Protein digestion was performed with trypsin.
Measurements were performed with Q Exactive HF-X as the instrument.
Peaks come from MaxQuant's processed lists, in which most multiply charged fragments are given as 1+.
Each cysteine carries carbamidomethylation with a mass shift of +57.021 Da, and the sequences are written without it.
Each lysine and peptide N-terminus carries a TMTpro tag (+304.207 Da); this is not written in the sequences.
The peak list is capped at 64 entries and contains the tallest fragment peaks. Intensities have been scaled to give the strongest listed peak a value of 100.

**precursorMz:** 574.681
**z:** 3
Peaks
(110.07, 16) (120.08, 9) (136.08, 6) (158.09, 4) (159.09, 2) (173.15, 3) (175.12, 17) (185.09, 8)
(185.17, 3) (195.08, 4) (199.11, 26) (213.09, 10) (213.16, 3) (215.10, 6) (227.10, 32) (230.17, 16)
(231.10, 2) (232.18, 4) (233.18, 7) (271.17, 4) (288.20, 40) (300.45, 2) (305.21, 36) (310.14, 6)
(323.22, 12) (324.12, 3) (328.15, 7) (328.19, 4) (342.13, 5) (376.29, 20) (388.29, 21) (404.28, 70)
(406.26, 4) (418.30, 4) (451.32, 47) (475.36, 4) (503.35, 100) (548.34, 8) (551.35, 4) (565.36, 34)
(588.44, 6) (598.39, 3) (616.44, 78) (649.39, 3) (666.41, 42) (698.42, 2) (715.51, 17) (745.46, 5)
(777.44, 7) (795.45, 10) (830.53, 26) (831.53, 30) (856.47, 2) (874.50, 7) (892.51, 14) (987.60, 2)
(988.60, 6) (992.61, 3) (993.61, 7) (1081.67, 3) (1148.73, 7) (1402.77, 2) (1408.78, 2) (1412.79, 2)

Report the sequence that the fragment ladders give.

With a charge of 3+, the precursor at m/z 574.681 amounts to 1721.021 Da as a neutral molecule.

Beginning at water plus a proton (19.018), read the y ions from the C-terminus:
y1 451.32: +432.30 = K(+304.21)
y2 565.36: +114.04 = N
y3 666.41: +101.05 = T
y4 795.45: +129.04 = E
y5 892.51: +97.06 = P
Delta mass, final y ion to intact peptide (MH+): 829.52 = an unresolved gap

Here is the b series, read from the N-terminus and starting from a proton (1.007):
b1 404.28: +403.27 = V with the terminal +304.21
b2 503.35: +99.07 = V
b3 616.44: +113.09 = L/I
b4 715.51: +99.07 = V
b5 830.53: +115.02 = D

The peptide matched here is VVIVDPETNK; its mass is calculated as 1721.022 Da. The steps do not tell L from I, so the letters chosen there are not shown by the ladders.

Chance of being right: 0.99
Peaks accounted for: y1 at 451.32 | y2 at 565.36 | y3 at 666.41 | y4 at 795.45 | y5 at 892.51 | b1 at 404.28 | b2 at 503.35 | b3 at 616.44 | b4 at 715.51 | b5 at 830.53 | y2-NH3 at 548.34 | y3-NH3 at 649.39 | y4-H2O at 777.44 | y5-H2O at 874.50 | a1 at 376.29 | a2 at 475.36 | a3 at 588.44 | internal-DP-CO at 185.09 | internal-VI-CO at 185.17 | internal-PE-CO at 199.11 | internal-DP at 213.09 | internal-VI at 213.16 | internal-VD at 215.10 | internal-PE at 227.10 | internal-ET at 231.10 | internal-PET-H2O at 310.14 | internal-DPE-H2O at 324.12 | internal-PET at 328.15 | internal-IVD at 328.19 | internal-DPE at 342.13 | tag ion at 305.21